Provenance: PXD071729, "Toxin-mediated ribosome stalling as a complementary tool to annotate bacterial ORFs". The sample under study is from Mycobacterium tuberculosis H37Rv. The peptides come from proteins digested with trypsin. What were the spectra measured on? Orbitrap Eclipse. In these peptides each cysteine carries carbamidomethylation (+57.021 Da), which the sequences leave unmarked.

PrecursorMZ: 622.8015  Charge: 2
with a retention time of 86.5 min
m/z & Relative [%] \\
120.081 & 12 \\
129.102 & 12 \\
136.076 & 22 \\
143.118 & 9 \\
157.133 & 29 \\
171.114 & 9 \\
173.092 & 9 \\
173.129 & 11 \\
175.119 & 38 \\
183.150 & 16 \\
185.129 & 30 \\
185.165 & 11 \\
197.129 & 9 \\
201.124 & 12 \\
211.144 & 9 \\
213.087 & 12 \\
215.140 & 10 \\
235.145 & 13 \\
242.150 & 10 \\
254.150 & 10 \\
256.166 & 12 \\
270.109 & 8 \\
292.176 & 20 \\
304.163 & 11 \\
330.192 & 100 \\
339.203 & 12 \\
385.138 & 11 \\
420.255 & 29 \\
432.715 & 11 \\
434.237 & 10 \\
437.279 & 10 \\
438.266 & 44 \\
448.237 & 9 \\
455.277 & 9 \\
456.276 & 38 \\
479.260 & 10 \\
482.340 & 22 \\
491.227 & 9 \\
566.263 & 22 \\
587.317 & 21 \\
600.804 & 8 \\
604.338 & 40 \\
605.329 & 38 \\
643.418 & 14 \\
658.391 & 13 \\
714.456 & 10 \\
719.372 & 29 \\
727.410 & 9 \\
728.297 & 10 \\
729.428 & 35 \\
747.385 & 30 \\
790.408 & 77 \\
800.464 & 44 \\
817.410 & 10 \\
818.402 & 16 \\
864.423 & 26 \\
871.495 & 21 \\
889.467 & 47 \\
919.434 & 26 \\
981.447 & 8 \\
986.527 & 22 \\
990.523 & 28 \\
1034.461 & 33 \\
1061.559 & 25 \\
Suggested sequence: LPDGN[Deamidated]GIELCR
Estimated confidence: 85%
PTMs: deamidation on N5; Elemental formula: C51H85N15O19S; Monoisotopic mass: 1243.5867 Da; Mass error: +1.4 ppm; Intensity explained: 14%; Bond coverage: 6 of 10; Observed mass: 1243.588 Da; Stretches of unproven order: G4-N5, G6-E8, L9-C10
Peak annotations: y1 = 175.12; y9 = 1034.46; y6 = 747.39; y8 = 919.43; y10(2+) = 566.26; a2 = 183.15; b2 = 211.14; y3 = 448.24